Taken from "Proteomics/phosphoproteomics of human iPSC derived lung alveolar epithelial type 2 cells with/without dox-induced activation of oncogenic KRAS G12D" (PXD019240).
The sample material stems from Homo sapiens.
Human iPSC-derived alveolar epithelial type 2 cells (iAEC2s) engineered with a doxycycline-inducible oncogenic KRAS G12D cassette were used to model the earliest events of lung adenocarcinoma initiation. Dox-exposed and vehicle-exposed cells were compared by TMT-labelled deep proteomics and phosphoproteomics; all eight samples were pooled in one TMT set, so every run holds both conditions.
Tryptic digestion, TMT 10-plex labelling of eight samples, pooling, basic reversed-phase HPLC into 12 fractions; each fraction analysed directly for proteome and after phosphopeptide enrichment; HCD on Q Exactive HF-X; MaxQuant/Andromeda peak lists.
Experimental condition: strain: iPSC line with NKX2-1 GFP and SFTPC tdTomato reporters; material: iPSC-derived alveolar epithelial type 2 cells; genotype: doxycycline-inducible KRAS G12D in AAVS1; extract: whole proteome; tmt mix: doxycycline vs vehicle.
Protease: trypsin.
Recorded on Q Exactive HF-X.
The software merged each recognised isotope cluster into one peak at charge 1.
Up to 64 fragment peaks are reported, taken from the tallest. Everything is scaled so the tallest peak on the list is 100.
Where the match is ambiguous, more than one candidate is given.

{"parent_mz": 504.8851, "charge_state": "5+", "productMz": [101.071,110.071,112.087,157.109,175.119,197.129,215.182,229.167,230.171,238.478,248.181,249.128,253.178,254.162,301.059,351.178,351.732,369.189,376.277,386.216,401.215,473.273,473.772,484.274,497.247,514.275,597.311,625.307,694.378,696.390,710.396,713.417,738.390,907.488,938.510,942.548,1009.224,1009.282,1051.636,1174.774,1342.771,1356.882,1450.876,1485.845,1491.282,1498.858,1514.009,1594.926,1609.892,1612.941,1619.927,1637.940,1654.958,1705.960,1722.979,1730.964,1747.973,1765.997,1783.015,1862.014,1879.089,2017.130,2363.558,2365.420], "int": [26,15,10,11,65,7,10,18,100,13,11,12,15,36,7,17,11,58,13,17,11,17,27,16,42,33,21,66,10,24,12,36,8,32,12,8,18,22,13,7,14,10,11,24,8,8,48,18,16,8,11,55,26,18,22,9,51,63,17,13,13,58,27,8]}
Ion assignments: y1 at 175.119; y3 at 401.215; y5 at 713.417; y5^3 at 238.478; y12 at 1654.958; y13 at 1783.015; b2 at 254.162; b3 at 369.189; b4 at 497.247; b4^2 at 249.128; b5 at 625.307; b6 at 738.390; y1-H2O at 157.109; y5-NH3 at 696.390; y10-H2O at 1450.876; y12-NH3 at 1637.940; y13-NH3 at 1765.997; y14-NH3 at 1879.089; b3-H2O at 351.178; a5 at 597.311; a6 at 710.396; Imm-Q at 101.071; Imm-R-NH3 at 112.087; whole tag at 230.171
Candidate peptides:
1. RPDQQLQGEGK[TMT6plex]IIDRRPER | 99%
PTMs: a TMT 6/10/11-plex tag on K11
Elemental formula: C103[13C]4H183N36[15N]O33
Calculated mass: 2519.3884 Da
Precursor error: +0.3 ppm
Share of listed intensity explained: 51%
Backbone bonds with an ion: 9 of 18
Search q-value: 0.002
Taxon: Homo sapiens
Measured neutral mass: 2519.389 Da
Order taken from the database: R1-P2, G8-D14, P17-E18